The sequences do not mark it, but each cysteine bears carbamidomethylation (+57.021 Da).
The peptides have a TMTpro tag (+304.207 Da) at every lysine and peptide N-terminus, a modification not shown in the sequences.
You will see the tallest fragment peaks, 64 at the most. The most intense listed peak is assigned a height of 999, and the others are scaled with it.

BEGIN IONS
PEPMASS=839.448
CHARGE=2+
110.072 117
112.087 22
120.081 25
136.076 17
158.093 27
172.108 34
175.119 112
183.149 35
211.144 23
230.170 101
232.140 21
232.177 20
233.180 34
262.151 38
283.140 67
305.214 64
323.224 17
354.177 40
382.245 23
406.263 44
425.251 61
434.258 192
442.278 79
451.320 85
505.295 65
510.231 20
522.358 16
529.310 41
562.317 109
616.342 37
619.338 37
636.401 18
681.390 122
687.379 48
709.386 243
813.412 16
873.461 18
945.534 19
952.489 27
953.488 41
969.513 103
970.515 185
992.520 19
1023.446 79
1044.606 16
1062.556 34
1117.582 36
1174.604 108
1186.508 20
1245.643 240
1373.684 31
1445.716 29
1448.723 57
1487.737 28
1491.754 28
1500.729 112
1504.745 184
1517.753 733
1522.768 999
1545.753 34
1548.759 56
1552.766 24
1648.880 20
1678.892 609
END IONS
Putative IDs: {"EAGFPGQASSPLGR": "99%"}
Modifications: only the fixed ones; Molecular formula: C67[13C]7H117N19[15N]2O23; Monoisotopic mass: 1676.8807 Da; Share of listed intensity explained: 27%; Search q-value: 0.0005; Observed mass: 1676.881 Da; Stretches of unproven order: P5-Q7, P11-L12
Labelled peaks: {"175.12": "y1", "232.14": "y2", "442.28": "y4", "529.31": "y5", "616.34": "y6", "687.38": "y7", "969.51": "y10", "434.26": "b1", "505.30": "b2", "562.32": "b3", "709.39": "b4", "1062.56": "b8", "158.09": "y1-NH3", "425.25": "y4-NH3", "952.49": "y10-NH3", "406.26": "a1", "681.39": "a4", "283.14": "int PGQ", "354.18": "int PGQA", "112.09": "imm(R-NH3)", "120.08": "imm(F)", "305.21": "tag ion"}

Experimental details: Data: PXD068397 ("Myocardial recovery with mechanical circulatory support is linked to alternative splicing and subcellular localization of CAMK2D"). Sample organism: Homo sapiens. Digestion of the proteins employed trypsin. For these measurements the instrument was Q Exactive HF-X. The software merged each recognised isotope cluster into one peak at charge 1.